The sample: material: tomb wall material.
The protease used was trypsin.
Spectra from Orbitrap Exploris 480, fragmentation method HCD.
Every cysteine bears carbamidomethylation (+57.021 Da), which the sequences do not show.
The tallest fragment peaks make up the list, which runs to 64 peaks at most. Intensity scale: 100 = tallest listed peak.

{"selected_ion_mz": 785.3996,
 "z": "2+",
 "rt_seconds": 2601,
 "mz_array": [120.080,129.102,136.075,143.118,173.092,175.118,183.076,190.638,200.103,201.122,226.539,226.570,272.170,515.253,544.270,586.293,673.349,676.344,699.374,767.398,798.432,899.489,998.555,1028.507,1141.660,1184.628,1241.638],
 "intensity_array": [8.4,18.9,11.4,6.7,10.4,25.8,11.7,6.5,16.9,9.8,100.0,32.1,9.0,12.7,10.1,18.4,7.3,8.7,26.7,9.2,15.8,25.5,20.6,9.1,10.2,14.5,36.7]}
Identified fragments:
y1: 175.118
y5: 515.253
y6: 586.293
y7: 699.374
y8: 798.432
y9: 899.489
y10: 998.555
y12: 1184.628
y13: 1241.638
y14-H2O^2: 676.344
b2-H2O: 183.076
a2: 173.092
int AQ: 200.103
int VT: 201.122
Match: EAQGGEVTVLAAGPDR, near certain
Modified residues: none | Formula: C65H108N20O25 | Error: +3.3 ppm | Cleavages seen: 9 of 15 | Measured neutral mass: 1568.785 Da | Order taken from the database: E1-Q3, G5-E6, A12-D15